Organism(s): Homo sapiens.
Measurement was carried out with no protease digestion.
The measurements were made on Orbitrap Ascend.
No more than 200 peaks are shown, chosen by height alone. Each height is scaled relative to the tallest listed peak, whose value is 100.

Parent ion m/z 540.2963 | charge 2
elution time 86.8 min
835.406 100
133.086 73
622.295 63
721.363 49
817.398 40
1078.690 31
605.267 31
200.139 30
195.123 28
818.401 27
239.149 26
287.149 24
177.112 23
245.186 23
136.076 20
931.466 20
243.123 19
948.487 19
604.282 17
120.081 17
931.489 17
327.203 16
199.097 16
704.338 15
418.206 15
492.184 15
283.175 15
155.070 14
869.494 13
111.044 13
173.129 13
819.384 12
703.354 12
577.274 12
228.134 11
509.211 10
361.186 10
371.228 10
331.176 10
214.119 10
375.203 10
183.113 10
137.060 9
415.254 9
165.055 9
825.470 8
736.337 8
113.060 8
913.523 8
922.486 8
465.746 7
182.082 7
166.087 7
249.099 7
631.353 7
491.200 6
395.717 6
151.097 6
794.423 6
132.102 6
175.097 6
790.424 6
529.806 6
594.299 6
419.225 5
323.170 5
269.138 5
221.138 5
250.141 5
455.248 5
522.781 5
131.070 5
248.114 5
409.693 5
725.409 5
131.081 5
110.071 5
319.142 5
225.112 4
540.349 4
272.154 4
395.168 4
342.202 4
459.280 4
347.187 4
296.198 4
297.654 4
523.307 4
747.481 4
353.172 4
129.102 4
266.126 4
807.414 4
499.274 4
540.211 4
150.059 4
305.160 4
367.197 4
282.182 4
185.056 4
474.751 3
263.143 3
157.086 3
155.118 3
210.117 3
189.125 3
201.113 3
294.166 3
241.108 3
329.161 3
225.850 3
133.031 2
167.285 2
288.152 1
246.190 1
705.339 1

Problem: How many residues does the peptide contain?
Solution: A total of 9 residues.

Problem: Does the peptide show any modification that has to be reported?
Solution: No.

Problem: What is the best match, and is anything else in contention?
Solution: QHENIVNLL (confidence 99%)

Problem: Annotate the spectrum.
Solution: 835.406 b7+, 622.295 b5+, 721.363 b6+, 817.398 b7-H2O+, 605.267 b5-NH3+, 818.401 b7-H2O+ 13C, 245.186 y2+, 931.466 b8-NH3+, 948.487 b8+, 604.282 b5-H2O+, 327.203 int NIV, 704.338 b6-NH3+, 418.206 b7++, 492.184 b4-NH3+, 703.354 b6-H2O+, 509.211 b4+, 361.186 b6++, 465.746 b8-H2O++, 249.099 b2-NH3+, 491.200 b4-H2O+, 132.102 y1+, 594.299 a5+, 248.114 b2-H2O+, 409.693 b7-NH3++, 110.071 immonium H, 395.168 b3+, 342.202 y3-NH3+, 266.126 b2+, 807.414 a7+, 474.751 b8++, 246.190 y2+ 13C, 705.339 b6-NH3+ 13C

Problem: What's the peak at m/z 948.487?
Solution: Peak m/z 948.487 -> b8+: the first 8 residues (QHENIVNL), charge 1+.

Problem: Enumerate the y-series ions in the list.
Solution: y1 and y2.